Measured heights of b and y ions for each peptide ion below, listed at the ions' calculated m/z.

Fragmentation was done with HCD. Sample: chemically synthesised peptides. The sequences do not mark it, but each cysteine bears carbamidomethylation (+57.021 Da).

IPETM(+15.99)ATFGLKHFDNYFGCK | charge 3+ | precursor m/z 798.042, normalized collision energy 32
147.113 23 y_1
211.144 22 b_2
307.143 23 y_2
340.187 10 b_3
364.165 33 y_3
511.233 20 y_4
588.270 8 b_5
594.251 41 y_9^2
658.298 8 y_10^2
674.297 9 y_5
714.840 8 y_11^2
743.351 12 y_12^2
745.379 7 b_13^2
760.355 100 b_7
788.340 29 y_6
816.885 11 y_13^2
867.409 15 y_14^2
902.927 20 y_15^2
964.444 11 b_9
976.445 14 y_16^2
1026.969 24 y_17^2
1050.435 52 y_8
1091.490 29 y_18^2
1140.017 17 y_19^2
1187.494 41 y_9
1315.589 9 y_10

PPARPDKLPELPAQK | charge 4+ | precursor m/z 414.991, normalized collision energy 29
147.113 43 y_1
222.134 52 y_4^2
275.171 11 y_2
324.859 10 b_9^3
346.208 19 y_3
367.873 19 b_10^3
381.716 12 b_7^2
391.724 20 y_7^2
405.568 17 b_11^3
438.259 22 b_8^2
443.261 100 y_4
551.306 31 b_10^2
607.848 13 b_11^2
634.331 15 b_6
685.388 8 y_6
782.441 7 y_7

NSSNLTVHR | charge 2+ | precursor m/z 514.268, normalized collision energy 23
175.119 33 y_1
202.082 69 b_2
312.178 44 y_2
370.214 18 y_6^2
403.157 13 b_4
411.246 20 y_3
413.730 52 y_7^2
457.246 51 y_8^2
512.294 96 y_4
516.241 34 b_5
617.289 10 b_6
625.378 37 y_5
739.421 49 y_6
826.453 100 y_7
853.416 16 b_8

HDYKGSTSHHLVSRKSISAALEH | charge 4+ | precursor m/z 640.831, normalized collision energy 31
156.077 100 y_1
253.093 29 b_2
285.119 8 y_2
398.203 3 y_3
416.156 3 b_3
469.241 2 y_4
507.225 6 b_9^2
516.627 5 y_14^3
544.251 3 b_4
575.755 7 b_10^2
627.310 3 y_6
632.297 8 b_11^2
649.365 4 y_12^2
673.024 4 y_19^3
698.028 2 b_19^3
705.907 12 y_13^2
715.722 5 y_20^3
721.707 7 b_20^3
759.401 5 b_21^3
770.077 5 y_21^3
774.436 8 y_14^2
802.416 10 b_22^3
808.419 4 y_22^3
876.385 4 b_8
1009.032 2 y_19^2
1013.444 4 b_9